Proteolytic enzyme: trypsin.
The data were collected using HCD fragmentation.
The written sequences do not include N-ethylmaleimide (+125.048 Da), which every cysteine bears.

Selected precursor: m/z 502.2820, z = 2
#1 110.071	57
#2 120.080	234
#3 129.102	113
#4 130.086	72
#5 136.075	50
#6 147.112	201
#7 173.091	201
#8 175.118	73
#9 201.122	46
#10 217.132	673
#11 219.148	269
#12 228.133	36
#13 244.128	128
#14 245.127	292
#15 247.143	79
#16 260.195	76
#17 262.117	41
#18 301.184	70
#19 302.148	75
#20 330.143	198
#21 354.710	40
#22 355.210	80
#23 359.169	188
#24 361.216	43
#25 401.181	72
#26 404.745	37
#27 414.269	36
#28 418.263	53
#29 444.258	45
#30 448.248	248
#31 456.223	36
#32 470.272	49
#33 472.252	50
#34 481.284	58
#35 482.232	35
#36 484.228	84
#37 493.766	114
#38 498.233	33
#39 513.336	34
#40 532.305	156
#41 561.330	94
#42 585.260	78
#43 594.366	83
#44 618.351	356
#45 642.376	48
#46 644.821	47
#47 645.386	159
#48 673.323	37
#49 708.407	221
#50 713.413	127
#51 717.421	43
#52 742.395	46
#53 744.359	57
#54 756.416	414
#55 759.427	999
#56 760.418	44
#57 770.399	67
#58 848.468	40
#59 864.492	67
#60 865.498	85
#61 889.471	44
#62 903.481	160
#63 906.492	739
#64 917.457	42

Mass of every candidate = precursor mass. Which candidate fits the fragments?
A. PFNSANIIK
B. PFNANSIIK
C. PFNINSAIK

C fits best. b and y ion matches: 8 for A, 8 for B and 12 for C.

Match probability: 0.99
Identified fragments:
- 120.080: F immonium
- 129.102: y1-H2O
- 130.086: y1-NH3
- 147.112: y1
- 201.122: y4-NH3²⁺
- 217.132: a2
- 228.133: int. NI
- 245.127: b2
- 260.195: y2
- 262.117: int. FN
- 359.169: b3
- 418.263: y4
- 444.258: a4
- 472.252: b4
- 493.766: precursor-NH3²⁺
- 532.305: y5
- 645.386: y6
- 673.323: b6
- 744.359: b7
- 759.427: y7
- 889.471: y8-NH3
- 906.492: y8